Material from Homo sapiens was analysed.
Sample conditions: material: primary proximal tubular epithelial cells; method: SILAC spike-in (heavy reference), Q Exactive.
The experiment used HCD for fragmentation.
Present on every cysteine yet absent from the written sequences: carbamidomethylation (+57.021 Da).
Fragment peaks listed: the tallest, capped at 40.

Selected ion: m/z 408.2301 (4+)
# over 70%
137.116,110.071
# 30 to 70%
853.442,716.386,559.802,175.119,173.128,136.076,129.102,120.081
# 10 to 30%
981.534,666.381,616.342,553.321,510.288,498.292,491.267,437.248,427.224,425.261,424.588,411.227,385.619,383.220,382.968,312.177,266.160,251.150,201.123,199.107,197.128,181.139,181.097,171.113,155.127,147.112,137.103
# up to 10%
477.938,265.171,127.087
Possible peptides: {"TPTVIHKHYQIHR": "near certain"}
PTMs: none; Elemental formula: C74H116N24O18; Error: +0.8 ppm; Explained intensity: 63%; Bond coverage: 11 of 12; Protein: GTP-binding protein 4 (GTPBP4, Q9BZE4); Location: 30-42; Organism: Homo sapiens; Observed mass: 1628.891 Da; Order not shown by the fragments: T3-V4
Annotated peaks: imm. H 110.071, imm. Y 136.076, a(2) 171.113, internal TV-CO 173.128, y(1) 175.119, b(2)-H2O 181.097, b(2) 199.107, internal TV 201.123, internal IH 251.150, internal HK 266.160, y(2) 312.177, y(12)++++ 382.968, y(12)++++ 13C 383.220, y(9)+++ 411.227, y(3) 425.261, y(6)++ 427.224, y(11)+++ 477.938, y(7)++ 491.267, y(12)+++ 510.288, y(4) 553.321, y(8)++ 559.802, y(9)++ 616.342, y(5) 716.386, y(6) 853.442, y(7) 981.534